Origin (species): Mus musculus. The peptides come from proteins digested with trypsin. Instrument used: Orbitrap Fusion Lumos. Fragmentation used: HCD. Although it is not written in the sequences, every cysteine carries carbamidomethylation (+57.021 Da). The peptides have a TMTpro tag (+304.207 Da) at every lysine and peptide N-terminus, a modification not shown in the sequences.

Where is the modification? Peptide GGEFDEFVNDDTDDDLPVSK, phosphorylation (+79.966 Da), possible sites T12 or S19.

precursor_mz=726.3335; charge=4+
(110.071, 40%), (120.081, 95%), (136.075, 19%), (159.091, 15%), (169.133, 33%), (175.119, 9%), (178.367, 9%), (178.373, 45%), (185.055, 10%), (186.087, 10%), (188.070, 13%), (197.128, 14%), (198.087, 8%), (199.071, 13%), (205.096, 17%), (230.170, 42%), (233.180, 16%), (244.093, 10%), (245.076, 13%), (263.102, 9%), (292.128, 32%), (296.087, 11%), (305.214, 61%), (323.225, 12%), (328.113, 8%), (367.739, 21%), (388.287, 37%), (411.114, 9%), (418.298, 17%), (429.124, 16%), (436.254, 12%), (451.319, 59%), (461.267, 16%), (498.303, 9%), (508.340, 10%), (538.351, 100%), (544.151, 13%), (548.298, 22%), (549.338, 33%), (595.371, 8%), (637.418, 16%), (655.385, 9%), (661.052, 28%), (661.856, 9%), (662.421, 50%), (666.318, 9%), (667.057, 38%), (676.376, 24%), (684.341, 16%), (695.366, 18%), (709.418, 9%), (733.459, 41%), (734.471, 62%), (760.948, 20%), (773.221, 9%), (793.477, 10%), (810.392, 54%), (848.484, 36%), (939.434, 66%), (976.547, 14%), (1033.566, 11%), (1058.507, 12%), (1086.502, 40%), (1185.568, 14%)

The modification is assigned to T12: GGEFDEFVNDDT(ph)DDDLPVSK. Fits T12, not S19: y4++ at 367.739, y2 at 538.351 and y4 at 734.471.

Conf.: 0.99
Assigned peaks:
* 451.319 = y1
* 538.351 = y2
* 637.418 = y3
* 734.471 = y4
* 367.739 = y4++
* 548.298 = b3
* 695.366 = b4
* 810.392 = b5
* 939.434 = b6
* 1086.502 = b7
* 1185.568 = b8
* 1058.507 = a7
* 120.081 = F immonium
* 305.214 = intact tag